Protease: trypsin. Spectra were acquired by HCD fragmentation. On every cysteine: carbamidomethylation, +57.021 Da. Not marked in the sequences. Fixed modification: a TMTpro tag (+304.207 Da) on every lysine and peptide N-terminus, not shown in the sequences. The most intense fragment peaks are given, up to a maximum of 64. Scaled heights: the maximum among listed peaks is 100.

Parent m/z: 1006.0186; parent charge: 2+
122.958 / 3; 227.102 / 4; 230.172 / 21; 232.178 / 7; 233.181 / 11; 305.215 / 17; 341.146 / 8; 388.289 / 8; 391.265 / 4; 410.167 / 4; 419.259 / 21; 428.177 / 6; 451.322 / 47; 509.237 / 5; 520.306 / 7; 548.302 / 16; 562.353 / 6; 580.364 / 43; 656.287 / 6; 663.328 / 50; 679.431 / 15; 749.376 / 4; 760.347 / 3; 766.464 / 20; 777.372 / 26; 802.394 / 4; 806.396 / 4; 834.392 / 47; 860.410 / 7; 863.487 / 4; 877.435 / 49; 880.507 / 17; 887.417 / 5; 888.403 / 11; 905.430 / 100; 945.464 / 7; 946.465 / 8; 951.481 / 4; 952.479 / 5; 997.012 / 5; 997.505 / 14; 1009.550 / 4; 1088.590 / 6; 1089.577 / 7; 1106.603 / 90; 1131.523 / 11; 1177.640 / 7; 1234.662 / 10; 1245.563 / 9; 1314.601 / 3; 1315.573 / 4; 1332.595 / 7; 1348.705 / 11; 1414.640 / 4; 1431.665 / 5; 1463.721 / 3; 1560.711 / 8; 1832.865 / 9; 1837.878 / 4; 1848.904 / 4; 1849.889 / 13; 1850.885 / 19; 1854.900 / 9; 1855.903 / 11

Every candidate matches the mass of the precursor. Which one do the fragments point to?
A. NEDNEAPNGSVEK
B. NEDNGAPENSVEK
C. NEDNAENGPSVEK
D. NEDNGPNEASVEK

Option: B; peptide: NEDNGAPENSVEK. Matched b and y ions stand at 15 for A, 22 for B, 15 for C and 17 for D.

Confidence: 0.99
Matched peaks:
* 451.322 = y1 +K
* 580.364 = y2 +E
* 679.431 = y3 +V
* 766.464 = y4 +S
* 880.507 = y5 +N
* 1009.550 = y6 +E
* 1106.603 = y7 +P
* 1177.640 = y8 +A
* 1234.662 = y9 +G
* 1348.705 = y10 +N
* 1463.721 = y11 +D
* 419.259 = b1 +N
* 548.302 = b2 +E
* 663.328 = b3 +D
* 777.372 = b4 +N
* 834.392 = b5 +G
* 905.430 = b6 +A
* 1131.523 = b8 +PE
* 1245.563 = b9 +N
* 1332.595 = b10 +S
* 1431.665 = b11 +V
* 1560.711 = b12 +E
* 562.353 = y2-H2O
* 863.487 = y5-NH3
* 1088.590 = y7-H2O
* 1089.577 = y7-NH3
* 760.347 = b4-NH3
* 887.417 = b6-H2O
* 888.403 = b6-NH3
* 1314.601 = b10-H2O
* 1315.573 = b10-NH3
* 1414.640 = b11-NH3
* 391.265 = a1
* 520.306 = a2
* 749.376 = a4
* 806.396 = a5
* 877.435 = a6
* 997.012 = p-H2O^2
* 997.505 = p-NH3^2
* 227.102 = int(PE)
* 341.146 = int(PEN)
* 428.177 = int(PENS)
* 656.287 = int(PENSVE)
* 305.215 = tag ion